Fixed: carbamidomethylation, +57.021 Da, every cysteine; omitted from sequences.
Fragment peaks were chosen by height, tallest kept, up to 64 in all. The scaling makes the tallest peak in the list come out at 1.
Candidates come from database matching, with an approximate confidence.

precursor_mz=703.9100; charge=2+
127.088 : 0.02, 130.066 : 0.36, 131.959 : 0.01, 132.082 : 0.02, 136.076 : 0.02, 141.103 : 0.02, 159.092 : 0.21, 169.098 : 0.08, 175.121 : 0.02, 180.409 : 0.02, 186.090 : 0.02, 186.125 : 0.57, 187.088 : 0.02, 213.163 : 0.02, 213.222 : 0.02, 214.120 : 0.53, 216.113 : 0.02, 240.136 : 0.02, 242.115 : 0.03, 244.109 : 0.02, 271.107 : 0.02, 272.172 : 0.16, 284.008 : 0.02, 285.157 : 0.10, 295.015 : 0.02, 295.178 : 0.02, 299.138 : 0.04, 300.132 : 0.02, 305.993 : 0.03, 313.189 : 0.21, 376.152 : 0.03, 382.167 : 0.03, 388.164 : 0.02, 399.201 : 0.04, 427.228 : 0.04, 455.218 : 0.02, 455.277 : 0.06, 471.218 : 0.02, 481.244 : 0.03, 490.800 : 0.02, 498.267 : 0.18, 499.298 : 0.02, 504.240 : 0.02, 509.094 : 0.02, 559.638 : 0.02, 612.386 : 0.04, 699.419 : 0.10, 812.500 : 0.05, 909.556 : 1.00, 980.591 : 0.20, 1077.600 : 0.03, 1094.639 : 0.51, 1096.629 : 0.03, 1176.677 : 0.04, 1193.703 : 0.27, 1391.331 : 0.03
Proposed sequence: NVVNAPLSINIPR, 99%
Modified residues: none; Formula: C62H107N19O18; Calculated monoisotopic mass: 1405.8041 Da; Precursor mass error: +0.9 ppm; Bonds covered: 10 of 12; Species: Homo sapiens; Measured neutral mass: 1405.805 Da; Order not fixed by the main ion series: N1-V2, N10-I11
Marked peaks: 141.103 -> int. AP-CO; 169.098 -> int. AP; 175.121 -> y1; 186.090 -> int. NA; 186.125 -> a2; 214.120 -> b2; 272.172 -> y2; 285.157 -> int. VNA; 295.178 -> b3-H2O; 313.189 -> b3; 427.228 -> b4; 455.277 -> y8++; 481.244 -> b5-NH3; 490.800 -> y9++; 498.267 -> b5; 499.298 -> y4; 612.386 -> y5; 699.419 -> y6; 812.500 -> y7; 909.556 -> y8; 980.591 -> y9; 1077.600 -> y10-NH3; 1094.639 -> y10; 1176.677 -> y11-NH3; 1193.703 -> y11

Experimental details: The biological source of the sample is Homo sapiens. The technique used to fragment the peptides was HCD.